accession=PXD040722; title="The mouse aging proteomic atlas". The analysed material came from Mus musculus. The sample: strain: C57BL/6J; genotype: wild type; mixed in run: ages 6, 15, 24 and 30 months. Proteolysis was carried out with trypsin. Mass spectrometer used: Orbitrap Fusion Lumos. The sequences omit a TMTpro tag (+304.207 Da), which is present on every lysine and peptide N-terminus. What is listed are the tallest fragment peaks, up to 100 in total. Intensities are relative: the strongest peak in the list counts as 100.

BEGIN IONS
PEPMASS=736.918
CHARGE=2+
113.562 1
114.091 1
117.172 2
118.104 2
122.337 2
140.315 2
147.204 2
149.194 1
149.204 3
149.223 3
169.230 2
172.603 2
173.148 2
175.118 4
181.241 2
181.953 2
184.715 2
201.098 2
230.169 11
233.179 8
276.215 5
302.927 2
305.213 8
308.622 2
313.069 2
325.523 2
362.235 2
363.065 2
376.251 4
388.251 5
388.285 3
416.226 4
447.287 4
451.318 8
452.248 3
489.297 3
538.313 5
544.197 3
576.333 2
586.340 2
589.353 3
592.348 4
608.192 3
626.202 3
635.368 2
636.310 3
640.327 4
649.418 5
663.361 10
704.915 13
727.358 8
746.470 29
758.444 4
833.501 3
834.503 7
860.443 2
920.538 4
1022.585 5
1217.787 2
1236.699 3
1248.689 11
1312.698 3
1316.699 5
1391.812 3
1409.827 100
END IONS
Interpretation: M(ox)TSSPPTK
Assignment confidence: 99%
PTMs: oxidation on M1; Elemental formula: C51[13C]14H111N11[15N]4O20S; Monoisotopic mass: 1471.8202 Da; Explained intensity: 27%; Protein match: G-rich sequence factor 1 (Grsf1, Q8C5Q4); Protein positions: 340-347
Annotated peaks: 746.470 -> y4, 704.915 -> prec-CH4SO^2, 663.361 -> b4-CH4SO, 305.213 -> intact tag, 451.318 -> y1, 727.358 -> b4, 649.418 -> y3, 920.538 -> y6, 640.327 -> b3, 452.248 -> b1, 833.501 -> y5, 489.297 -> b2-CH4SO, 576.333 -> b3-CH4SO